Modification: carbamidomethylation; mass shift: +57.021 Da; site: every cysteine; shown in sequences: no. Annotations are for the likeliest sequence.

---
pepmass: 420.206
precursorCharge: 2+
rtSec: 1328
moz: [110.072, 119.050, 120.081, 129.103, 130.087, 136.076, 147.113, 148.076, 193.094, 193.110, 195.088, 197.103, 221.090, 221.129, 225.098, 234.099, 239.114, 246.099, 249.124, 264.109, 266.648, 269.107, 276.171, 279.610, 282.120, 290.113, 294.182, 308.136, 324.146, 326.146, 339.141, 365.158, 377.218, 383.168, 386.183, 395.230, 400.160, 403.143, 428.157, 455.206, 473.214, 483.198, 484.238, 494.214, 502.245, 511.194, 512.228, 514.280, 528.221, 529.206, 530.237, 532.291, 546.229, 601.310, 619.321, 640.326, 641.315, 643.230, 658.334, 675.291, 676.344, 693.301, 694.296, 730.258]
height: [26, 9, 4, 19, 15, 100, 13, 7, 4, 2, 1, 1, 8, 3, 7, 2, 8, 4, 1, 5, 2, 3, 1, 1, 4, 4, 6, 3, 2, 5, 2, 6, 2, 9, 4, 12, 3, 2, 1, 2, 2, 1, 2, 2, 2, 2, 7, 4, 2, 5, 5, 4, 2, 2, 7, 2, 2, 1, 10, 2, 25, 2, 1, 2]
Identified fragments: Imm-H 110.07; Imm-F 120.08; y1-H2O+ 129.10; y1-NH3+ 130.09; Imm-Y 136.08; y1+ 147.11; int SH-CO 197.10; b2+ 221.09; int TF-CO 221.13; int SH 225.10; int HT 239.11; int TF 249.12; int GSH-H2O 264.11; y4++ 266.65; y2-H2O+ 276.17; int GSH 282.12; b3-H2O+ 290.11; y2+ 294.18; int SHT-H2O 308.14; int SHT 326.15; y3-H2O+ 377.22; int GSHT 383.17; int HTF 386.18; y3+ 395.23; int SHTF 473.21; y4-H2O+ 514.28; b5-H2O+ 528.22; y4+ 532.29; b5+ 546.23; y5-H2O+ 601.31; y5+ 619.32; y6-H2O+ 658.33; b6-H2O+ 675.29; y6+ 676.34; b6+ 693.30
Suggested sequence: YGSHTFK
Confidence in the match: almost certain
Modified residues: none
Elemental formula: C39H54N10O11
Theoretical neutral mass: 838.3974 Da
Explained intensity: 79%
Species: Homo sapiens
Observed mass: 838.397 Da

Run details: The sample derives from Homo sapiens. Ion dissociation was performed by HCD.